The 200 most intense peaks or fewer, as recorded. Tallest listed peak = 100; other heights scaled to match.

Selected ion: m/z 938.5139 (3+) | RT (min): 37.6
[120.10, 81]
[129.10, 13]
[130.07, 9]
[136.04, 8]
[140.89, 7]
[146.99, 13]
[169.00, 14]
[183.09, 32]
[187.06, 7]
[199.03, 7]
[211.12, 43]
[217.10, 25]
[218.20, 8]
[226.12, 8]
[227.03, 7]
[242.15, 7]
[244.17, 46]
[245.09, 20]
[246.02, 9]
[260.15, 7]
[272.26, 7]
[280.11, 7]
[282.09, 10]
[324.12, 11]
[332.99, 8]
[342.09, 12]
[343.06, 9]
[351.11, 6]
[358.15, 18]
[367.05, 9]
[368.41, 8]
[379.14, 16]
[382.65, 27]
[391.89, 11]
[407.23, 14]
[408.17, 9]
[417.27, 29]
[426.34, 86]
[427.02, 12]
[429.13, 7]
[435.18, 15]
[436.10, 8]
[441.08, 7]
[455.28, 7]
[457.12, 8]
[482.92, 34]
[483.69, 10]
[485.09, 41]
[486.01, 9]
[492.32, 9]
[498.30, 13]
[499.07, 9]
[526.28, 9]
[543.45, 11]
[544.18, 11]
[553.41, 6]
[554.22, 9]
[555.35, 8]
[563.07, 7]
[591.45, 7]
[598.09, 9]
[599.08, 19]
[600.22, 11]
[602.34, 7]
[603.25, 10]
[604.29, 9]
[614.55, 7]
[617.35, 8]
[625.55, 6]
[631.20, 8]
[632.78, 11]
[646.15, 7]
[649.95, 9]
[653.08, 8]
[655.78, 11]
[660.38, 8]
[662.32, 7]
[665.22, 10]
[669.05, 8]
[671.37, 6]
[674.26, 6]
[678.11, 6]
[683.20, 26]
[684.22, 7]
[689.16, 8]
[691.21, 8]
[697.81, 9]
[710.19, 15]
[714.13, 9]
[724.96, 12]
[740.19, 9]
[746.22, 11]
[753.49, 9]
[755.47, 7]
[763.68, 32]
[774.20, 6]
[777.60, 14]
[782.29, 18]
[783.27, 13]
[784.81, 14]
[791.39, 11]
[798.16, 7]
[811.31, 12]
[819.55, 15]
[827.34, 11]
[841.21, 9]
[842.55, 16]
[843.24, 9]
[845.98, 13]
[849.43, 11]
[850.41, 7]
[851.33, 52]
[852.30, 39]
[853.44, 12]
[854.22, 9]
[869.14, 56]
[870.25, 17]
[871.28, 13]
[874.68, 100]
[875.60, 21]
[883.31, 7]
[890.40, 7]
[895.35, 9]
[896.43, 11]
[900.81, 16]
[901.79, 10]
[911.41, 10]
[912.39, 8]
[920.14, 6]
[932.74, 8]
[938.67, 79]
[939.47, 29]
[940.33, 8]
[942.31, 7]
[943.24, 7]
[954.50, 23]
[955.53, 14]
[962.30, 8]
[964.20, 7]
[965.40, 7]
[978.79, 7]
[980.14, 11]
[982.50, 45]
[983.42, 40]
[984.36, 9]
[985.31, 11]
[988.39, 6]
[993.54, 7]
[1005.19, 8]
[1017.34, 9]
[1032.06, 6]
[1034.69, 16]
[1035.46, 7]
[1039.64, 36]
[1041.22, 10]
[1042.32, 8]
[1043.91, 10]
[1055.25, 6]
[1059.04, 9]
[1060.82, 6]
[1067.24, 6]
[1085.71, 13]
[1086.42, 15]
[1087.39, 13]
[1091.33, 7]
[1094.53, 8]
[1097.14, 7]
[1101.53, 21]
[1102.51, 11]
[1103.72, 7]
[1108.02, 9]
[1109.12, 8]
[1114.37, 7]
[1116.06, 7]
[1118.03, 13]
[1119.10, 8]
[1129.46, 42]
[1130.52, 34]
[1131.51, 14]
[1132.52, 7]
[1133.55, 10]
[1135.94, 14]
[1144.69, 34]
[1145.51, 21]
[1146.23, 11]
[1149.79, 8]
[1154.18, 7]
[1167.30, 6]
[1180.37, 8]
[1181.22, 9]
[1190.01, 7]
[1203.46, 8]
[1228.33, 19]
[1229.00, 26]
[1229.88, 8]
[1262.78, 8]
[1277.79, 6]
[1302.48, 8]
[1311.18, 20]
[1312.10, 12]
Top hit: LPFPAPIIFQAISANFPDKGTAQELK 90%
Molecular formula: C133H205N31O36
Error: +1.2 ppm
Bond coverage: 13 of 25
Protein: Histone-lysine N-methyltransferase E(z) (E(z), P42124)
Residues the ladder does not order: L1-P2, P6-I7, F9-I12, A14-F16, P17-D18, G20-E24
What each peak is: 874.68 is y8, 120.10 is immonium F, 211.12 is b2, 1039.64 is y19 2+, 1144.69 is y21 2+, 183.09 is a2, 763.68 is y21 3+, 1229.00 is y23 2+, 875.60 is y8 M+1, 358.15 is b3, 1034.69 is b19 2+, 1086.42 is y10, 710.19 is y13 2+, 146.99 is y1, 1087.39 is y10 M+1, 746.22 is y7, 849.43 is b8, 753.49 is y14 2+, 526.28 is b5, 932.74 is precursor-H2O 3+, 1180.37 is y22 2+, 260.15 is y2, 455.28 is b4, 850.41 is b8 M+1, 1277.79 is b24 2+, 671.37 is y6-H2O

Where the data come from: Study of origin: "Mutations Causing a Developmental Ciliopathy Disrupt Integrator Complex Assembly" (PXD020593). The study's record names Drosophila melanogaster and Homo sapiens. Enzymatic digestion was performed using trypsin. Spectra from Orbitrap Fusion. Fragment masses are of low resolution, good to about 0.5 m/z.